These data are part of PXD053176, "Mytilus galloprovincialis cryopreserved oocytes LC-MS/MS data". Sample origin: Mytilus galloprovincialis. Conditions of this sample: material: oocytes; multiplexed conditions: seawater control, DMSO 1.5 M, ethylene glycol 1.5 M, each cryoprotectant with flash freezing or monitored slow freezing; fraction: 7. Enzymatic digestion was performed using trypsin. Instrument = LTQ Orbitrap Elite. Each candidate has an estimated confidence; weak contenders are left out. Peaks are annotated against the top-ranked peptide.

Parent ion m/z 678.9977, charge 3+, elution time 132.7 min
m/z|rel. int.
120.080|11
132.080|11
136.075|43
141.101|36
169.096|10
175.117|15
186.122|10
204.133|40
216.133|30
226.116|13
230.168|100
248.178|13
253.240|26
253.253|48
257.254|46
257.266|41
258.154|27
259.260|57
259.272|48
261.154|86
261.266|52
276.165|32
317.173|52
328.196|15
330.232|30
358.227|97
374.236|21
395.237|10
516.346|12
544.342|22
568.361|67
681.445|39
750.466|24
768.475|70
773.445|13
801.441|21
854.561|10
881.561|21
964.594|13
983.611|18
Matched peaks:
136.075  imm. Y
175.117  y1
230.168  cleaved tag
258.154  y2-H2O
276.165  y2
328.196  b3-NH3²⁺
516.346  a2
544.342  b2
773.445  a4
801.441  b4
Sequence: K(tmt)WQEWYVYMTDTR, 0.45